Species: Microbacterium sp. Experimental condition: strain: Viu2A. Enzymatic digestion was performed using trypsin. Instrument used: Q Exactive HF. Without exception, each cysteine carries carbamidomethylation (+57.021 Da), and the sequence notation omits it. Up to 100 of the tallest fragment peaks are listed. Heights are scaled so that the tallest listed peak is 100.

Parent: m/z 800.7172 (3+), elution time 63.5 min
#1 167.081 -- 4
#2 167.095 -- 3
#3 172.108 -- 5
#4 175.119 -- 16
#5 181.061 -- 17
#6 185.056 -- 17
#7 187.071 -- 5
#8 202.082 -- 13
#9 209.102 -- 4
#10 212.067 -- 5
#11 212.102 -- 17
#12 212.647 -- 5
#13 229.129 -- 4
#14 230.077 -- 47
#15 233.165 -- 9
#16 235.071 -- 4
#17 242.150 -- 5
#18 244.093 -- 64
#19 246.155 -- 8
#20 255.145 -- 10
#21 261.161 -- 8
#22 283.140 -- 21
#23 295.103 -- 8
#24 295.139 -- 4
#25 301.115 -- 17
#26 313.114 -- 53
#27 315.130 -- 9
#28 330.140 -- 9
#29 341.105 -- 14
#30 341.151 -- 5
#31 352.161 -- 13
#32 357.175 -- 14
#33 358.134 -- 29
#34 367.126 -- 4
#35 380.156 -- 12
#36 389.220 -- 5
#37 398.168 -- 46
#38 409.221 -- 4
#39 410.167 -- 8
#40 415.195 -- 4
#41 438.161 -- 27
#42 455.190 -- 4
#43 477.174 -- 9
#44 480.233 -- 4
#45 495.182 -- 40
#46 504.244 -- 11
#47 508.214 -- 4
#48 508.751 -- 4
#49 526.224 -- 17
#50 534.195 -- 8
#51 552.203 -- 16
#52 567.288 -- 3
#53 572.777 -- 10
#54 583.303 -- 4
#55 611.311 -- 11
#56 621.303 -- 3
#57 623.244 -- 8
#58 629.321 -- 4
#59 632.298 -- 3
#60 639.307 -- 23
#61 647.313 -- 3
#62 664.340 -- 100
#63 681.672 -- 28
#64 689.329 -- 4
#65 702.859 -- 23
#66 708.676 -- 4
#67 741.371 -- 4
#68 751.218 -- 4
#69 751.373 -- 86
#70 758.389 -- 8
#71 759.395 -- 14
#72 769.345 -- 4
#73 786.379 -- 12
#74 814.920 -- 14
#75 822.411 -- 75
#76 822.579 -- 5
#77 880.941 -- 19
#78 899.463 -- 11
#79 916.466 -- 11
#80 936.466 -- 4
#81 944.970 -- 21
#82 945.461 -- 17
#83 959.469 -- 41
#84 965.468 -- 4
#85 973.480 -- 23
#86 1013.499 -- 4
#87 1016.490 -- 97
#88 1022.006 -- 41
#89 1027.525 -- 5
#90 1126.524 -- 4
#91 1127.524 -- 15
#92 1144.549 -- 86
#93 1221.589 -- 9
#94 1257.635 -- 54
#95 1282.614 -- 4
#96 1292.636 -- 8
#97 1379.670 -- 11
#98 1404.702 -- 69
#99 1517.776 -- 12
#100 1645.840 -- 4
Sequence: GADNPGGADQIFIQGHASPGTYAR (confidence 99%)
Modifications: none; Elemental formula: C103H154N32O35; Mass error: +1.8 ppm; Share of listed intensity explained: 76%; Backbone bonds with an ion: 20 of 23; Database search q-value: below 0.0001
What each peak is: 664.340 -> y6; 1016.490 -> y10; 1144.549 -> y11; 751.373 -> y7; 822.411 -> y8; 1404.702 -> y13; 244.093 -> b3; 1257.635 -> y12; 230.077 -> internal DN; 398.168 -> internal ADNP; 959.469 -> y9; 1022.006 -> y20 2+; 495.182 -> b6-NH3; 358.134 -> b4; 438.161 -> b5-NH3; 973.480 -> y19 2+; 702.859 -> y13 2+; 944.970 -> y18 2+; 283.140 -> internal PGGA; 880.941 -> y16 2+; 526.224 -> internal PGGADQ; 212.102 -> internal NP; 301.115 -> internal ADN; 552.203 -> b7-NH3; 175.119 -> y1; 1127.524 -> y11-NH3; 814.920 -> y15-NH3 2+; 357.175 -> internal DQI; 759.395 -> y14 2+; 202.082 -> internal DN-CO; 1517.776 -> y14; 504.244 -> internal DQIF; 916.466 -> y17 2+; 572.777 -> y11 2+; 233.165 -> internal IF-CO; 330.140 -> a4; 315.130 -> internal ADQ; 261.161 -> internal IF; 623.244 -> b8-NH3; 246.155 -> y2; 242.150 -> internal QI; 187.071 -> internal AD; 389.220 -> internal QIF; 629.321 -> y12 2+; 455.190 -> b5; 1645.840 -> y15; 409.221 -> y3; 209.102 -> internal HA; 480.233 -> y9 2+; 229.129 -> y2-NH3; 1013.499 -> y20-NH3 2+; 508.751 -> y10 2+; 647.313 -> y6-NH3; 567.288 -> y5